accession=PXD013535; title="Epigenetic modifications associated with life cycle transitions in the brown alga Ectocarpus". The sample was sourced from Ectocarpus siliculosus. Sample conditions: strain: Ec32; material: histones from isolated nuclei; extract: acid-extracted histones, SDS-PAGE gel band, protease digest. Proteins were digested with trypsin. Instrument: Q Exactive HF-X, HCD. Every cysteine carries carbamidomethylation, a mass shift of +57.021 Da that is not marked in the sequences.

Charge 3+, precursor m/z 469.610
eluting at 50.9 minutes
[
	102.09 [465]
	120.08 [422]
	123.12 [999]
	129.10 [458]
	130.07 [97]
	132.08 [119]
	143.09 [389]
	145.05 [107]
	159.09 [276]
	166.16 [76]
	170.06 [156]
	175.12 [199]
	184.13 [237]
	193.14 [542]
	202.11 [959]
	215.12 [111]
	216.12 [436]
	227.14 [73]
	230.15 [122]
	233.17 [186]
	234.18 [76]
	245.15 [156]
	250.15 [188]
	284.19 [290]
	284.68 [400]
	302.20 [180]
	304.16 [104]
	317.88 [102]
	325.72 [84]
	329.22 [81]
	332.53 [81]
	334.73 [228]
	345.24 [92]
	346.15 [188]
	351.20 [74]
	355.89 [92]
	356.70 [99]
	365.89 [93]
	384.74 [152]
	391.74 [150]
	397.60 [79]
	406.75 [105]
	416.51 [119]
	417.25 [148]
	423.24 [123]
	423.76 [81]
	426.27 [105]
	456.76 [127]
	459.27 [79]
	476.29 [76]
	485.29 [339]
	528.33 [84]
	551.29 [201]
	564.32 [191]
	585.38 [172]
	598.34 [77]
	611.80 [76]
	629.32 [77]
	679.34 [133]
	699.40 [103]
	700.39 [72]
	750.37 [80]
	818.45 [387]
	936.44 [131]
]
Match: IFTKVPAVQTFR, fairly confident
Modifications: none
Explained intensity: 12%
Bond coverage: 4 of 11
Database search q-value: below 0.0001
Order taken from the database: I1-V5, P6-V8, T10-F11
Fragment annotation:
175.12	y1+
423.24	y3+
551.29	y4+
818.45	y7+
233.17	a2+
120.08	Imm-F
Further peaks fit a co-eluting peptide: WTGKDAADFIER [z=3] - y2+ 304.16, y3+ 417.25, y4+ 564.32, y5+ 679.34, y8+ 936.44